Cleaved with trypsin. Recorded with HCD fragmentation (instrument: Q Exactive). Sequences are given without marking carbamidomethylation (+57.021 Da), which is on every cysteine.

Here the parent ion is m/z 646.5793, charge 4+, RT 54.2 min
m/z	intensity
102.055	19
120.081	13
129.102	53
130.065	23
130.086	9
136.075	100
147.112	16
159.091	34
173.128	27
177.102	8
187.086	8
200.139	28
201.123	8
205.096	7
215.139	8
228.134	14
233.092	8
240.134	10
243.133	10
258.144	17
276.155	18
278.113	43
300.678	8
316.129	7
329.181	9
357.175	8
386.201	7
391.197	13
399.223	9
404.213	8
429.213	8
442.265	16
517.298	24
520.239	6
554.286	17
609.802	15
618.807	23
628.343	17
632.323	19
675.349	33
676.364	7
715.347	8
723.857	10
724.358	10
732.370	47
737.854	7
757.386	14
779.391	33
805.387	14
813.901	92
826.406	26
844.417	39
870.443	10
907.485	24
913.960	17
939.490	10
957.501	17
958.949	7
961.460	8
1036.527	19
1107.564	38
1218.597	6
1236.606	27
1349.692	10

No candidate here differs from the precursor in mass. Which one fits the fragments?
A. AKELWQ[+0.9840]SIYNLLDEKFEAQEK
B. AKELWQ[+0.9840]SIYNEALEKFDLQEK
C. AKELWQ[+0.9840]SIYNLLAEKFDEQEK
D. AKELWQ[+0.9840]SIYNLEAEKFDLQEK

D; AKELWQ[+0.9840]SIYNLEAEKFDLQEK. b and y ions matched to peaks: 18 for A, 21 for B, 18 for C and 25 for D.

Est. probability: 0.99
Peak assignments: 136.075: immonium Y, 813.901: y13²⁺, 129.102: y1-H2O, 732.370: y12²⁺, 278.113: internal-YN, 844.417: b7, 1107.564: y9, 159.091: immonium W, 779.391: y6, 675.349: y11²⁺, 200.139: b2, 1236.606: y10, 173.128: internal-SI-CO, 826.406: b7-H2O, 517.298: y4, 907.485: y7, 618.807: y10²⁺, 1036.527: y8, 102.055: immonium E, 632.323: y5, 276.155: y2, 628.343: b5, 554.286: y9²⁺, 258.144: y2-H2O, 913.960: y15²⁺, 957.501: b8, 442.265: b4, 147.112: y1, 609.802: y10-H2O²⁺, 757.386: b6, 805.387: y13-NH3²⁺, 228.134: internal-NL, 120.081: immonium F, 391.197: internal-IYN, 243.133: internal-EL, 870.443: y14²⁺, 724.358: y12-NH3²⁺+i, 939.490: b8-H2O, 1349.692: y11, 723.857: y12-NH3²⁺, 329.181: b3, 130.086: y1-NH3, 201.123: internal-SI, 215.139: internal-EL-CO, 357.175: internal-NLE, 429.213: internal-ELW, 404.213: y3, 316.129: internal-WQ[+0.9840], 386.201: y3-H2O, 520.239: internal-YNLE, 1218.597: y10-H2O